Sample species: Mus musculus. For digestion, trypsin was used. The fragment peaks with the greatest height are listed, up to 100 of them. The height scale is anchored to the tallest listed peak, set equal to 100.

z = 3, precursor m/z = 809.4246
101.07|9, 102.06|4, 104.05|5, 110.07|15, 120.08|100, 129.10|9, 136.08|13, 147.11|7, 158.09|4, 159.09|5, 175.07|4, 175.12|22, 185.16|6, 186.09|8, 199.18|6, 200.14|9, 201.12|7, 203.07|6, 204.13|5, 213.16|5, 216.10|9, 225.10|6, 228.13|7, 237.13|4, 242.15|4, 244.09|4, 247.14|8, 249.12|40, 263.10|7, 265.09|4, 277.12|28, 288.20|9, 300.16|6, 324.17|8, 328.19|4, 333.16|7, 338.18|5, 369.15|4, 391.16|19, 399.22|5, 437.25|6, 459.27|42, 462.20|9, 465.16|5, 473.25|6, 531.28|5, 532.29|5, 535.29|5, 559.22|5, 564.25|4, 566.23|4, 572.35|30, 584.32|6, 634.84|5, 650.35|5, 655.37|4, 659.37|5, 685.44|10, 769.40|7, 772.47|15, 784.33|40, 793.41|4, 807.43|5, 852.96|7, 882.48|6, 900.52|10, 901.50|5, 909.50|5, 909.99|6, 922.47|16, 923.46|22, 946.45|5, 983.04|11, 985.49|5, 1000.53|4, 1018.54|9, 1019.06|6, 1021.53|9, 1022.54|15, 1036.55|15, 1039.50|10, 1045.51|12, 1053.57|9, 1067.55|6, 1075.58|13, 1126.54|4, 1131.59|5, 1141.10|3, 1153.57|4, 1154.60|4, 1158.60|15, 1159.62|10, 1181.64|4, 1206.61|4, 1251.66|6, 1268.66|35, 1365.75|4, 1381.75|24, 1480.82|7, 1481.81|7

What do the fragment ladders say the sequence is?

A precursor at m/z 809.4246 with charge 3+ means a neutral mass of 2425.252 Da.

y ions: C-terminus first, starting mass water plus a proton (19.018):
y1 175.12: +156.10 = R
y2 288.20: +113.08 = L/I
y4 459.27: +171.07 = a mass that would fit G + N
y5 572.35: +113.08 = L/I
y6 685.44: +113.09 = L/I
y7 772.47: +87.03 = S
y8 900.52: +128.05 = Q
y9 1053.57: +153.05 = H(+15.99)
y10 1181.64: +128.07 = Q
y11 1268.66: +87.02 = S
y12 1381.75: +113.09 = L/I
y13 1480.82: +99.07 = V
MH+ - last y ion: 945.44 = a stretch of undetermined residues

Series: b; read from: N-terminus; start: a proton (1.007):
b2 277.12: +276.11 = a mass that would fit E + F
b3 391.16: +114.04 = N
b4 462.20: +71.04 = A
b? 946.45: +484.25 = a stretch of undetermined residues
b? 1045.51: +99.06 = V
b? 1158.60: +113.09 = L/I

Partial sequence: [gap 276.11]NA[gap 484.25]VLSQH(ox)QSLL[gap 171.07]LR. Each L may be isoleucine.

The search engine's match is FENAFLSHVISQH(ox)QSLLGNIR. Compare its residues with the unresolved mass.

- FE: calculated 276.111, observed 276.11
- FLSH: calculated 484.243, observed 484.25
- GN: calculated 171.064, observed 171.07
The peptide's calculated mass is 2425.250 Da.

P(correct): 90%
Annotated peaks:
101.07  imm Q
102.06  imm E
110.07  imm H
120.08  imm F
158.09  y1-17
175.12  y1
185.16  int(VI-28)
186.09  int(NA)
200.14  int(NI-28)
201.12  int(LS)
213.16  int(VI)
216.10  int(SQ)
225.10  int(SH)
228.13  int(NI)
237.13  int(HV)
244.09  int(EN)
249.12  a2
277.12  b2
288.20  y2
324.17  int(SHV)
333.16  int(NAF)
338.18  int(LSH)
369.15  int(SQH(ox))
391.16  b3
437.25  int(LSHV)
459.27  y4
462.20  b4
572.35  y5
634.84  y11^2
685.44  y6
772.47  y7
852.96  y15^2
900.52  y8
909.50  y16^2
909.99  y16^2 13C
946.45  b8
983.04  y17^2
1018.54  y18^2
1036.55  y9-17
1045.51  b9
1053.57  y9
1075.58  y19^2
1131.59  y20-17^2
1158.60  b10
1181.64  y10
1251.66  y11-17
1268.66  y11
1381.75  y12
1480.82  y13
1481.81  y13 13C